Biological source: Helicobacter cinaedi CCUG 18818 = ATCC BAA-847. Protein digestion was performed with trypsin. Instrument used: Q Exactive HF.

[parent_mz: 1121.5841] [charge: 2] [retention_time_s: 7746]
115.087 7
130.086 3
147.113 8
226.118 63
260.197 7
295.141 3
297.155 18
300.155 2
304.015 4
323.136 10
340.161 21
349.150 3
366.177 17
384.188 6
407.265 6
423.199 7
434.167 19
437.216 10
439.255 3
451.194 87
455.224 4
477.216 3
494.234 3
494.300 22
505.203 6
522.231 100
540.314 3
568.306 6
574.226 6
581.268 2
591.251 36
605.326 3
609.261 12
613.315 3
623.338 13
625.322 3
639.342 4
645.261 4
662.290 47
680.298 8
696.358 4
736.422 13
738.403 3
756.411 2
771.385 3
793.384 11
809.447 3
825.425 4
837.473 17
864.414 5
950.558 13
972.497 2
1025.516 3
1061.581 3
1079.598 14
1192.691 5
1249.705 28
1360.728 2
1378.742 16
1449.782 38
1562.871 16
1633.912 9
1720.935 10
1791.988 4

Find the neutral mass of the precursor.
Mass (neutral) 2241.154 Da, computed as (m/z − 1.00728) × 2.

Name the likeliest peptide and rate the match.
[-17.0265]-QNPQASAIAEGLELTLESFIK
Posterior probability: 0.99

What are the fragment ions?
130.086 = y1-17; 147.113 = y1; 226.118 = int. PQ; 260.197 = y2; 295.141 = a3; 297.155 = int. PQA; 300.155 = int. EGL; 323.136 = b3; 340.161 = int. NPQ; 384.188 = int. PQAS; 407.265 = y3; 423.199 = a4; 434.167 = b4-17; 451.194 = b4; 455.224 = int. PQASA; 494.234 = a5; 494.300 = y4; 505.203 = b5-17; 522.231 = b5; 568.306 = int. PQASAI; 581.268 = a6; 591.251 = b6-18; 605.326 = y5-18; 609.261 = b6; 623.338 = y5; 662.290 = b7-18; 680.298 = b7; 736.422 = y6; 793.384 = b8; 837.473 = y7; 864.414 = b9; 950.558 = y8; 1061.581 = y9-18; 1079.598 = y9; 1192.691 = y10; 1249.705 = y11; 1360.728 = y12-18; 1378.742 = y12; 1449.782 = y13; 1562.871 = y14; 1633.912 = y15; 1720.935 = y16; 1791.988 = y17

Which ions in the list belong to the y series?
y1, y2, y3, y4, y5, y6, y7, y8, y9, y10, y11, y12, y13, y14, y15, y16 and y17.

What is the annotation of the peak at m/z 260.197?
The ion y2 gives the peak at m/z 260.197; it corresponds to the last 2 residues (IK), charge 1+.

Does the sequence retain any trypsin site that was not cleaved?
No, none.